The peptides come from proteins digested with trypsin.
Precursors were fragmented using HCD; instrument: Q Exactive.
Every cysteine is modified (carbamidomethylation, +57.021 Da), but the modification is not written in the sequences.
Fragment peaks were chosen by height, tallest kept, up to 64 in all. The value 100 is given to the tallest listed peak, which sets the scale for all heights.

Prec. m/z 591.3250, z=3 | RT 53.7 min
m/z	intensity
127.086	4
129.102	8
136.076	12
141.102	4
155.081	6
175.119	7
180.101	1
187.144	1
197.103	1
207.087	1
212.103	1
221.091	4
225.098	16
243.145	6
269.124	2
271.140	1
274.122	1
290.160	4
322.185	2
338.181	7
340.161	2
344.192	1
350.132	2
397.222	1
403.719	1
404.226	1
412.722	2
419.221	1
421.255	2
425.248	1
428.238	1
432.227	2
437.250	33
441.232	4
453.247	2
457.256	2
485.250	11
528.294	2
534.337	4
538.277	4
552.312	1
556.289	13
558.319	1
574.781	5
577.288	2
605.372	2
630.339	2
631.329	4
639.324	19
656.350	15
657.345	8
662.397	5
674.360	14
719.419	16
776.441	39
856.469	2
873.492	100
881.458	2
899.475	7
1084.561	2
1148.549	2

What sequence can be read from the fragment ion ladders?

Precursor at m/z 591.3250 and 3+, hence neutral mass 1770.953 Da.

y ladder as read from the C-terminus, with water plus a proton (19.018) as the base:
y1 175.119: +156.101 = R
y2 322.185: +147.066 = F
y3 421.255: +99.070 = V
y4 534.337: +113.082 = L/I
y5 605.372: +71.035 = A
y6 662.397: +57.025 = G
y7 719.419: +57.022 = G
y8 776.441: +57.022 = G
y9 873.492: +97.051 = P
The whole peptide (MH+) lies 898.47 above the last y ion, matching an unresolved gap

The b ions, taken from the N-terminus, build up from a proton (1.007):
b2 225.098: +224.091 = possibly H + S (order not shown)
b3 338.181: +113.083 = L/I
b4 485.250: +147.069 = F
b5 556.289: +71.039 = A
b? 899.475: +343.186 = an unresolved gap

Putting the steps together: [224.091 Da]LFA[343.186 Da]PGGGALVFR. This is not a full sequence. Mass does not tell L from I, so L stands for either.

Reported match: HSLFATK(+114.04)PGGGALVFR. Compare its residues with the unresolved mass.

HS weighs 224.091, for the gap of 224.091.
TK(+114.04) weighs 343.186, for the gap of 343.186.
The peptide's calculated mass is 1770.953 Da.

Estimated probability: 99%
Identified fragments: 175.119 y1; 322.185 y2; 421.255 y3; 534.337 y4; 605.372 y5; 662.397 y6; 719.419 y7; 776.441 y8; 873.492 y9; 437.250 y9(2+); 558.319 y10(2+); 225.098 b2; 338.181 b3; 485.250 b4; 556.289 b5; 899.475 b7; 404.226 y3-17; 856.469 y9-17; 207.087 b2-18; 538.277 b5-18; 639.324 b6-18; 881.458 b7-18; 441.232 b7-18(2+); 197.103 a2; 457.256 a4; 528.294 a5; 127.086 int. PG-28; 155.081 int. PG; 212.103 int. PGG; 269.124 int. PGGG; 340.161 int. PGGGA; 344.192 int. TK(+114.04); 453.247 int. PGGGAL